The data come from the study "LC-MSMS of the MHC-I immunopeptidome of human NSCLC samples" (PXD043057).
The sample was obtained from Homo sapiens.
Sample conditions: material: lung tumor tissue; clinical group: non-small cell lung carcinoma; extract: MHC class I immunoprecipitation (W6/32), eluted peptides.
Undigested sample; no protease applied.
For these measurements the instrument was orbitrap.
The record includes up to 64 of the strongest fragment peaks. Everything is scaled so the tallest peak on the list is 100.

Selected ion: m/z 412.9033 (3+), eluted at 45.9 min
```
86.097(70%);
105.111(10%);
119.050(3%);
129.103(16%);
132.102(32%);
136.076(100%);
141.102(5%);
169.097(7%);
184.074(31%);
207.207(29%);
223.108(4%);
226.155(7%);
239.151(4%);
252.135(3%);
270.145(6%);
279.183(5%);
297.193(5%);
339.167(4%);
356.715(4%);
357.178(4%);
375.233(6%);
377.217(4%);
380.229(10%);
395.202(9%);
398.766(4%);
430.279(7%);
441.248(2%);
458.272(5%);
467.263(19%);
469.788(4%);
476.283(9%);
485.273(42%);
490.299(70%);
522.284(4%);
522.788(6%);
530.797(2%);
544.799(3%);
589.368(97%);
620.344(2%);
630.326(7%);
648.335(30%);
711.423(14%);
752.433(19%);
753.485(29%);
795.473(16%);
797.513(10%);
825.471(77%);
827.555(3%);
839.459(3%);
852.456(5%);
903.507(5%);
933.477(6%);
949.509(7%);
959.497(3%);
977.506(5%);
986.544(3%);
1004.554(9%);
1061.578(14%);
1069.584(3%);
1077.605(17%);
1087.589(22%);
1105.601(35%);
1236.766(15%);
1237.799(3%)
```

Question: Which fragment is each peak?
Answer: 86.097 is imm(L/I) | 132.102 is y1 | 136.076 is imm(Y) | 141.102 is internal PA-CO | 169.097 is internal PA | 226.155 is b2 | 252.135 is internal PAT-H2O | 270.145 is internal PAT | 279.183 is b3-H2O | 297.193 is b3 | 357.178 is internal PATS | 380.229 is b4-H2O | 458.272 is internal VRTT | 467.263 is b5-H2O | 485.273 is b5 | 490.299 is y4 | 589.368 is y5 | 620.344 is a6 | 630.326 is b6-H2O | 648.335 is b6 | 752.433 is y6 | 839.459 is y7 | 903.507 is b8 | 986.544 is b9-H2O | 1004.554 is b9 | 1077.605 is a10 | 1087.589 is b10-H2O | 1105.601 is b10

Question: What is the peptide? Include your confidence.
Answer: KPATSYVRTTI
Assignment confidence: confident, 99%
Other candidates: nothing close

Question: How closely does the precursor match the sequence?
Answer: Taking 412.9031 as the calculated m/z, the error equals +0.6 ppm.

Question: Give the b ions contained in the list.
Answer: b2, b3, b5, b6, b8, b9 and b10.